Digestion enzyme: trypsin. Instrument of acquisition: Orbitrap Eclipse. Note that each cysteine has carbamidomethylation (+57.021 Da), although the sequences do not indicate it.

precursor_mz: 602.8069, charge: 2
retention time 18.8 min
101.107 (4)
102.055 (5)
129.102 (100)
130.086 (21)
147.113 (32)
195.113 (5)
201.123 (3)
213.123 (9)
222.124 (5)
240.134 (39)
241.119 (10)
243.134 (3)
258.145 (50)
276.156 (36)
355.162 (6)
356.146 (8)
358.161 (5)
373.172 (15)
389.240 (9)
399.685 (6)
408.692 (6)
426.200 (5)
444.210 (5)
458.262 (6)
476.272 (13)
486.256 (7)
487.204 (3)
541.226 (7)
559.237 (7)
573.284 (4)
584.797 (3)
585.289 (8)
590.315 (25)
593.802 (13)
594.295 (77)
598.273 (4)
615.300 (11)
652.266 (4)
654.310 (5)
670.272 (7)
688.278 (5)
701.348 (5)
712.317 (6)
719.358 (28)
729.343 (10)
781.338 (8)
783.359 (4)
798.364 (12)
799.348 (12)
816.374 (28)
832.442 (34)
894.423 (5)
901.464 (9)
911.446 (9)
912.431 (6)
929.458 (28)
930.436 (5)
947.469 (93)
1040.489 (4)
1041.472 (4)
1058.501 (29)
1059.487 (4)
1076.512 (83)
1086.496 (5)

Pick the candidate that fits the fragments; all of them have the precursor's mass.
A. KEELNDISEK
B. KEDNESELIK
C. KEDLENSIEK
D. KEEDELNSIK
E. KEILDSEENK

Candidate C, KEDLENSIEK. Tally of matched b and y ions: 9 for A, 7 for B, 18 for C, 5 for D and 5 for E.

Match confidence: almost certain, 99%
What each peak is: 147.113 y1; 276.156 y2; 389.240 y3; 476.272 y4; 590.315 y5; 719.358 y6; 832.442 y7; 947.469 y8; 1076.512 y9; 258.145 b2; 373.172 b3; 486.256 b4; 615.300 b5; 729.343 b6; 816.374 b7; 408.692 b7^2; 929.458 b8; 1058.501 b9; 129.102 y1-18; 130.086 y1-17; 458.262 y4-18; 573.284 y5-17; 701.348 y6-18; 930.436 y8-17; 1059.487 y9-17; 240.134 b2-18; 241.119 b2-17; 355.162 b3-18; 356.146 b3-17; 598.273 b5-17; 712.317 b6-17; 798.364 b7-18; 799.348 b7-17; 399.685 b7-18^2; 911.446 b8-18; 912.431 b8-17; 1040.489 b9-18; 1041.472 b9-17; 101.107 a1; 901.464 a8; 593.802 precursor-18^2; 594.295 precursor-17^2; 201.123 internal SI; 243.134 internal LE; 358.161 internal EDL; 444.210 internal LENS; 487.204 internal EDLE; 102.055 Imm-E